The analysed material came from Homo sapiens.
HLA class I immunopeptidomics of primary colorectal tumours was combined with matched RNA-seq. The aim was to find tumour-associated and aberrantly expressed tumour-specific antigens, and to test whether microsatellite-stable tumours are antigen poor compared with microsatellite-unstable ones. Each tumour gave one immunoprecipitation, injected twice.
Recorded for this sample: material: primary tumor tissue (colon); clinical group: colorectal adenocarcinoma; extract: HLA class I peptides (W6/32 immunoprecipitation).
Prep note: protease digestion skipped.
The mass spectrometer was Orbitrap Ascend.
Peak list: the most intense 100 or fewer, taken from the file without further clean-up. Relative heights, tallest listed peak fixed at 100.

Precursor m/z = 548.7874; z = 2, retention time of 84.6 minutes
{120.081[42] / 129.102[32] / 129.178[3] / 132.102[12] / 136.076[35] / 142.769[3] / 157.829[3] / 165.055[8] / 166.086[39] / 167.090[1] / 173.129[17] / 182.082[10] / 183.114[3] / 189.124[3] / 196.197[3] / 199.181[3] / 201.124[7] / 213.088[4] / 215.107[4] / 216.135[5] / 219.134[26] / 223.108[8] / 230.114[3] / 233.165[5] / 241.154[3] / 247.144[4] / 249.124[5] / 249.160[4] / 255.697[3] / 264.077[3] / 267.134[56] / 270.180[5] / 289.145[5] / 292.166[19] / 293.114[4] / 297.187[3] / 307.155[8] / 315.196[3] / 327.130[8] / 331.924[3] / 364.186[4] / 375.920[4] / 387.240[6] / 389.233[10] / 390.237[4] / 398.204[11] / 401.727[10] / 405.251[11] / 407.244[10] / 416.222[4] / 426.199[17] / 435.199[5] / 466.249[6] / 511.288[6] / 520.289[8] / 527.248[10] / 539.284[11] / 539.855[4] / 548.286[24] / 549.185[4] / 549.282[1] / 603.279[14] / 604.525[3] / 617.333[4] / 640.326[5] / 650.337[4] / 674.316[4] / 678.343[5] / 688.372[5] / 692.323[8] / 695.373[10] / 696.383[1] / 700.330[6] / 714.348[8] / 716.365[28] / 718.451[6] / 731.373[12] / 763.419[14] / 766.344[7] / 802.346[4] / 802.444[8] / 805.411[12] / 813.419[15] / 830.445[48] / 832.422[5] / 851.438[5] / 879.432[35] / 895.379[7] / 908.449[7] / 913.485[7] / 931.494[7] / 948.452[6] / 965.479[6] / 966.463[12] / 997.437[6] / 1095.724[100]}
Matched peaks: 120.081 = imm F; 136.076 = imm Y; 166.086 = y1; 167.090 = y1 M+1; 249.124 = y2-18; 267.134 = y2; 292.166 = b2; 327.130 = int PDN; 387.240 = b3-18; 405.251 = b3; 426.199 = int PDNV; 466.249 = b8^2; 527.248 = int PDNVT; 617.333 = b5; 674.316 = y6-18; 692.323 = y6; 714.348 = b6-17; 731.373 = b6; 802.444 = a7; 805.411 = y7; 813.419 = b7-17; 830.445 = b7; 913.485 = b8-18; 931.494 = b8
Best match: YKLPDNVTF [secure, 99%]
Formula: C52H77N11O15
Error: +0.2 ppm
Backbone bonds with an ion: 6 of 8
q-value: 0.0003
Protein: Sorbitol dehydrogenase (SORD, Q00796)
Protein positions: 141-149